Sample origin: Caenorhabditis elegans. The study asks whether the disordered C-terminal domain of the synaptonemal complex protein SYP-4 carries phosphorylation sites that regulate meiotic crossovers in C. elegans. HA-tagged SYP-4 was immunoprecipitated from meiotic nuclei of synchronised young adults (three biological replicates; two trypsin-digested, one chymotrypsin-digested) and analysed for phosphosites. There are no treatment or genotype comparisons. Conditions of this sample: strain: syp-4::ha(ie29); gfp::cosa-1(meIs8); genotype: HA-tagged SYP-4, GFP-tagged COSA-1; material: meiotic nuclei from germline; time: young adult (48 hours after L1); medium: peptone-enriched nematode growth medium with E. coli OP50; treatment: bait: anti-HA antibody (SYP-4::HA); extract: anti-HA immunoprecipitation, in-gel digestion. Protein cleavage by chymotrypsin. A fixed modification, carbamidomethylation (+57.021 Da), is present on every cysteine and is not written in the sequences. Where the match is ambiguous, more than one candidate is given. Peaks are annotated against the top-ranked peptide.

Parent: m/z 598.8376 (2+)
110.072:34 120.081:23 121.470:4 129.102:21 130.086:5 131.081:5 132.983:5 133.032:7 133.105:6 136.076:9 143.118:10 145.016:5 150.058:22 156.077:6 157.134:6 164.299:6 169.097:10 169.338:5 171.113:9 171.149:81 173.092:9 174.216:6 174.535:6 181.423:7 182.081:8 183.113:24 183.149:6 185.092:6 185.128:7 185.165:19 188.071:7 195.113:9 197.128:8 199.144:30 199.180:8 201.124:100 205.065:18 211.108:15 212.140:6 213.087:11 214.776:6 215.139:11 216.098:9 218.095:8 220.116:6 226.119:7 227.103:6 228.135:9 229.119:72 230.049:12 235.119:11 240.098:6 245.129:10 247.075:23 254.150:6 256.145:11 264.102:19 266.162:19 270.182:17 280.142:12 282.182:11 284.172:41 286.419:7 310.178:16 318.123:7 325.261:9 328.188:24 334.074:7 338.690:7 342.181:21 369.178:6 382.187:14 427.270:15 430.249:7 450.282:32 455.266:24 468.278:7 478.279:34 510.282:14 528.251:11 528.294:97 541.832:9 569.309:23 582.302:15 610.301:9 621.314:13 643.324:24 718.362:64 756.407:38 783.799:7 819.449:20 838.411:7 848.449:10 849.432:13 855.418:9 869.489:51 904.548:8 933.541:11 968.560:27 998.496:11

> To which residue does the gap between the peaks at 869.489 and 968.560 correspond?
Measured gap 99.071 versus residue mass 99.068: a match to valine (V).

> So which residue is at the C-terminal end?
Lysine (K).

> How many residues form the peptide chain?
The peptide is 10 residues long.

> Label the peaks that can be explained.
284.172 -> y2, 528.294 -> y4, 643.324 -> y5, 756.407 -> y6, 869.489 -> y7, 968.560 -> y8, 229.119 -> b2, 328.188 -> b3, 129.102 -> y1-H2O, 130.086 -> y1-NH3, 266.162 -> y2-H2O, 510.282 -> y4-H2O, 211.108 -> b2-H2O, 310.178 -> b3-H2O, 201.124 -> a2, 382.187 -> internal PFH, 110.072 -> imm H, 120.081 -> imm F

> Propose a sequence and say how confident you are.
EVVLIDPFHK - confident

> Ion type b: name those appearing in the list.
b2 and b3.